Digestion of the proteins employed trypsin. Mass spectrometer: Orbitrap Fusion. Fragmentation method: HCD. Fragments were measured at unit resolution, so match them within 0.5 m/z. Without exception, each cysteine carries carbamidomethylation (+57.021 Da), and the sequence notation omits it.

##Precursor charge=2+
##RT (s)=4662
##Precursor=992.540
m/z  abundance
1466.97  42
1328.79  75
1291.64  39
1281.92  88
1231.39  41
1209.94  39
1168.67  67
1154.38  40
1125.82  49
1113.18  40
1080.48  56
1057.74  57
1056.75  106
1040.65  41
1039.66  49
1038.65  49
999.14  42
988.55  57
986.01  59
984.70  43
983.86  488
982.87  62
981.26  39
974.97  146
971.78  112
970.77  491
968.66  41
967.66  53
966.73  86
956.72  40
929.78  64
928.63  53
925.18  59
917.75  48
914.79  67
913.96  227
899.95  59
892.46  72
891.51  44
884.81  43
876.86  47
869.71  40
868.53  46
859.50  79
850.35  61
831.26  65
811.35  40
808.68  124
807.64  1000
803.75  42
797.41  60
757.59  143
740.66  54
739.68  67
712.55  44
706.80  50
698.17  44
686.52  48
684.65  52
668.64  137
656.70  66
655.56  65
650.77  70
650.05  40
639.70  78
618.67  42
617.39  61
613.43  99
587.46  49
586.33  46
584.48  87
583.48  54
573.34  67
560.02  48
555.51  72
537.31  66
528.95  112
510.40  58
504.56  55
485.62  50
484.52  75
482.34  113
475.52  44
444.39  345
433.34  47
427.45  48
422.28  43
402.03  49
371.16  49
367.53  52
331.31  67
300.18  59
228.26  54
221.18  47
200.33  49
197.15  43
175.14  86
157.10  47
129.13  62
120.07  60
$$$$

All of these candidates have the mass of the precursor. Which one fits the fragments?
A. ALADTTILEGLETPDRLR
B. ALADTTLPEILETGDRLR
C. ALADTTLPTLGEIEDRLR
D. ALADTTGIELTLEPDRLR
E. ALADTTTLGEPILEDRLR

A; ALADTTILEGLETPDRLR.

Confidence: secure, 99%
Assigned peaks:
mz,ion
807.64,y14²⁺
983.86,p-H2O²⁺
444.39,y3
757.59,y6
668.64,b7-H2O
528.95,y9²⁺
1056.75,y9
1281.92,y11-NH3
584.48,y10-H2O²⁺
175.14,y1
1328.79,b13
1168.67,y10-NH3
573.34,b6
1057.74,y9+i
228.26,a3
928.63,b9
1039.66,y9-NH3
371.16,b4
1038.65,y9-H2O
686.52,b7
427.45,y3-NH3
868.53,y7-H2O
1040.65,y9-NH3+i